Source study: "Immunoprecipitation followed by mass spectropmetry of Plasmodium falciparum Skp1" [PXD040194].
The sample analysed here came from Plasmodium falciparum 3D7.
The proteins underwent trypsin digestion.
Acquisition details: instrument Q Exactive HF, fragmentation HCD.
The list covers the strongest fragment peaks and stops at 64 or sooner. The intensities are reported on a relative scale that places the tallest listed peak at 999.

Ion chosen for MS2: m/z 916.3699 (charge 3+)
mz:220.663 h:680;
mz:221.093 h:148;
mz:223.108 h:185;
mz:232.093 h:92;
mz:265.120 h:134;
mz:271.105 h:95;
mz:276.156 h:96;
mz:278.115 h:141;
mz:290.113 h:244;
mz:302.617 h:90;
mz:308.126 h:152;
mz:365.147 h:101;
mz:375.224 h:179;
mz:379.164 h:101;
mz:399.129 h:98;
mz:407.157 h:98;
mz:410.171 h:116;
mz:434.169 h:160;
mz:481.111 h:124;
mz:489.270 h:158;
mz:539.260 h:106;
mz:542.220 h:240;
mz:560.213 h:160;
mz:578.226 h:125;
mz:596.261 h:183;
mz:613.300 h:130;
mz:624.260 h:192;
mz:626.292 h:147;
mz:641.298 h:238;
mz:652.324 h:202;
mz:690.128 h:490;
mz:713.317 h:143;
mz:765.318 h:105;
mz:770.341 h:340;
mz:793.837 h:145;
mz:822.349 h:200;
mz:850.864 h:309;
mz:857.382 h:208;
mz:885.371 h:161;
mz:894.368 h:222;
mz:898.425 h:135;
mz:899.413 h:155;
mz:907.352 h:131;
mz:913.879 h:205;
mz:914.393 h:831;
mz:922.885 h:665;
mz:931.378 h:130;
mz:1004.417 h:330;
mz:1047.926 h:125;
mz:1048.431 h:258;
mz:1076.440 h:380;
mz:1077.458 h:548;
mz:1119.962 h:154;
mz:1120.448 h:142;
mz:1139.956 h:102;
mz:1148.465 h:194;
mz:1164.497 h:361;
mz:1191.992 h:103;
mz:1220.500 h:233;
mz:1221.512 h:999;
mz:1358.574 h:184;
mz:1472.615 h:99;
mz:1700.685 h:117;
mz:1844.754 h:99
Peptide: SSYGSGGGSYGSGGGGGGHGSYGSGSSSGGYR, probability 98%
Elemental formula: C110H155N37O47
Calculated monoisotopic mass: 2746.0876 Da
Intensity explained: 61%
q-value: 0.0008
Species: Homo sapiens
Termini: one end was not made by the enzyme
Stretches of unproven order: S1-G7, G29-R32
Annotated peaks:
mz:220.663 h:680 ion:none;
mz:221.093 h:148 ion:int. YG;
mz:223.108 h:185 ion:none;
mz:232.093 h:92 ion:int. SGS;
mz:265.120 h:134 ion:none;
mz:271.105 h:95 ion:none;
mz:276.156 h:96 ion:none;
mz:278.115 h:141 ion:int. GGY;
mz:290.113 h:244 ion:int. SYG-H2O;
mz:302.617 h:90 ion:none;
mz:308.126 h:152 ion:int. SYG;
mz:365.147 h:101 ion:int. YGSG;
mz:375.224 h:179 ion:none;
mz:379.164 h:101 ion:none;
mz:399.129 h:98 ion:none;
mz:407.157 h:98 ion:none;
mz:410.171 h:116 ion:none;
mz:434.169 h:160 ion:none;
mz:481.111 h:124 ion:none;
mz:489.270 h:158 ion:none;
mz:539.260 h:106 ion:y5;
mz:542.220 h:240 ion:none;
mz:560.213 h:160 ion:none;
mz:578.226 h:125 ion:b7-H2O;
mz:596.261 h:183 ion:none;
mz:613.300 h:130 ion:none;
mz:624.260 h:192 ion:none;
mz:626.292 h:147 ion:y6;
mz:641.298 h:238 ion:none;
mz:652.324 h:202 ion:none;
mz:690.128 h:490 ion:none;
mz:713.317 h:143 ion:y7;
mz:765.318 h:105 ion:y17^2;
mz:770.341 h:340 ion:y8;
mz:793.837 h:145 ion:y18^2;
mz:822.349 h:200 ion:y19^2;
mz:850.864 h:309 ion:y20^2;
mz:857.382 h:208 ion:y9;
mz:885.371 h:161 ion:y21-H2O^2;
mz:894.368 h:222 ion:y21^2;
mz:898.425 h:135 ion:none;
mz:899.413 h:155 ion:none;
mz:907.352 h:131 ion:none;
mz:913.879 h:205 ion:y22-H2O^2;
mz:914.393 h:831 ion:y10;
mz:922.885 h:665 ion:y22^2;
mz:931.378 h:130 ion:none;
mz:1004.417 h:330 ion:y23^2;
mz:1047.926 h:125 ion:y24^2;
mz:1048.431 h:258 ion:y24^2 M+1;
mz:1076.440 h:380 ion:y25^2;
mz:1077.458 h:548 ion:y11;
mz:1119.962 h:154 ion:none;
mz:1120.448 h:142 ion:none;
mz:1139.956 h:102 ion:none;
mz:1148.465 h:194 ion:b28^2;
mz:1164.497 h:361 ion:y12;
mz:1191.992 h:103 ion:none;
mz:1220.500 h:233 ion:none;
mz:1221.512 h:999 ion:y13;
mz:1358.574 h:184 ion:y14;
mz:1472.615 h:99 ion:y16;
mz:1700.685 h:117 ion:y20;
mz:1844.754 h:99 ion:y22